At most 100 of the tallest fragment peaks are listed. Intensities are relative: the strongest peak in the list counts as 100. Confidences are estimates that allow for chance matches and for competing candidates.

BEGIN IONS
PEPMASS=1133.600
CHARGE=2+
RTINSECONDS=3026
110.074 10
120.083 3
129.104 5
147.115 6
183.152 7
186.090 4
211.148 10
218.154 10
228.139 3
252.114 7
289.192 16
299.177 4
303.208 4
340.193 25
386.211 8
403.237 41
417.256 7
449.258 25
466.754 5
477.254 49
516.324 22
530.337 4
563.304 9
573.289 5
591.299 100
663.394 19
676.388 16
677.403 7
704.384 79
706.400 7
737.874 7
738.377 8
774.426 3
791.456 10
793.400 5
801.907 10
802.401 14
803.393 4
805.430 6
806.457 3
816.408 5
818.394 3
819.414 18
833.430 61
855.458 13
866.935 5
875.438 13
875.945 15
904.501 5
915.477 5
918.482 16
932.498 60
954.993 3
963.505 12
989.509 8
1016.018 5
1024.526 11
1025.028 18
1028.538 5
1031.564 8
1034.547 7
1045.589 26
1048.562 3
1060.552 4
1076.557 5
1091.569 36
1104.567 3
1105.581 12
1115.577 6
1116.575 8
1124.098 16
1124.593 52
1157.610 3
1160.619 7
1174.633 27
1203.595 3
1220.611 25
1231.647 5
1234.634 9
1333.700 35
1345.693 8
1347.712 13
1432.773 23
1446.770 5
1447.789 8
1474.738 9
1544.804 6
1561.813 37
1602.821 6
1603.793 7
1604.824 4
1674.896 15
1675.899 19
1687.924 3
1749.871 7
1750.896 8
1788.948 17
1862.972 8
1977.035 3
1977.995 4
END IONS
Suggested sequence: (+42.01)-LGEHNIKVLEGNEQFINAAK (prob. 0.98)
Monoisotopic mass: 2265.1753 Da
Taxon: Homo sapiens
Observed mass: 2265.185 Da
Residues the ladder does not order: L1-K7, N12-E13
Assigned peaks: 110.074 [H immonium] | 120.083 [F immonium] | 129.104 [y1-H2O] | 147.115 [y1] | 218.154 [y2] | 289.192 [y3] | 299.177 [internal INA] | 386.211 [y4-NH3] | 403.237 [y4] | 516.324 [y5] | 663.394 [y6] | 738.377 [b13(2+)] | 774.426 [y7-NH3] | 791.456 [y7] | 793.400 [b14-H2O(2+)] | 866.935 [b15-H2O(2+)] | 875.945 [b15(2+)] | 932.498 [b16(2+)] | 989.509 [b17(2+)] | 1016.018 [b18-H2O(2+)] | 1025.028 [b18(2+)] | 1034.547 [y9] | 1060.552 [b19(2+)] | 1091.569 [y10] | 1124.593 [p-H2O(2+)] | 1203.595 [y11-NH3] | 1220.611 [y11] | 1333.700 [y12] | 1432.773 [y13] | 1750.896 [b15] | 1977.995 [b17]

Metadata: The sample originates from Homo sapiens. Proteins were proteolysed with trypsin. Ions fragmented via HCD.